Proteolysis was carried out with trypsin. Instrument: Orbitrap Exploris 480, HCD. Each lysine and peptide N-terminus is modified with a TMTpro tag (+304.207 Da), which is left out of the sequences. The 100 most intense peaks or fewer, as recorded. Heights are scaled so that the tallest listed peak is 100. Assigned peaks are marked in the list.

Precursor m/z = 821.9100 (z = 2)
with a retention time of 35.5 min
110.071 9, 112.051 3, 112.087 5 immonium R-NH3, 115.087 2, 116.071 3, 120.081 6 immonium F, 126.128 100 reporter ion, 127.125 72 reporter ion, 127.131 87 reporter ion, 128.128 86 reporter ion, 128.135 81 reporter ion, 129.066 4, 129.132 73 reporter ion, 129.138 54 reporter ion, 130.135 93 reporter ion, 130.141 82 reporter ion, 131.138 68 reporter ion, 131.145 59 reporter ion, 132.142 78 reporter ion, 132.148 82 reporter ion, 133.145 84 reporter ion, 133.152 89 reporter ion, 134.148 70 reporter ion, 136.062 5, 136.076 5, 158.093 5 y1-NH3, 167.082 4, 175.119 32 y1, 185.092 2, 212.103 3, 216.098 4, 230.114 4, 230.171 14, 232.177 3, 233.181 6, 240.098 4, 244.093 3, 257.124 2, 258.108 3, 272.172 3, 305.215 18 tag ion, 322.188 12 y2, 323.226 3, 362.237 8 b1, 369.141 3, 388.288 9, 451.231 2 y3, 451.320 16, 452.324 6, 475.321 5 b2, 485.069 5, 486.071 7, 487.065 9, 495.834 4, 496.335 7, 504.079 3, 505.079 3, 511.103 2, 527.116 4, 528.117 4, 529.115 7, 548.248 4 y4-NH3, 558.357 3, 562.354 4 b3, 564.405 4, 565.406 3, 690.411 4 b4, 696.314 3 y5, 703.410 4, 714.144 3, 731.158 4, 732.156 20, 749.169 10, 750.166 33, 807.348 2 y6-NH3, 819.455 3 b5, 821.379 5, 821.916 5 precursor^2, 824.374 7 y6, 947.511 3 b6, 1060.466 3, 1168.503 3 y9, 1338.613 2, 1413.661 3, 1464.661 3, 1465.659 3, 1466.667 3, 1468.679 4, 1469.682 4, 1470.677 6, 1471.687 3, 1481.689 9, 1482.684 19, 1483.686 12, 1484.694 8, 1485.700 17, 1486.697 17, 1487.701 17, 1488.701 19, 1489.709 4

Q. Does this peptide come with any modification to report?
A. No.

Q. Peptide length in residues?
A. 11 amino acid residues.

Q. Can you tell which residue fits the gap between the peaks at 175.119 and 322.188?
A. Delta = 147.069; match: phenylalanine (F) (residue mass 147.068).

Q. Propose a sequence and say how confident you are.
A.
  GISQEQMNEFR [99%]

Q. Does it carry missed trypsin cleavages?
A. No, none.

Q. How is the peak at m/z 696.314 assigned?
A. Peak m/z 696.314 -> y5: the last 5 residues (MNEFR), charge 1+.

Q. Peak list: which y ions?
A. y1, y2, y3, y5, y6 and y9.

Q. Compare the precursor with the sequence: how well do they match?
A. From the calculated m/z, 821.9125, an error of -3.1 ppm follows.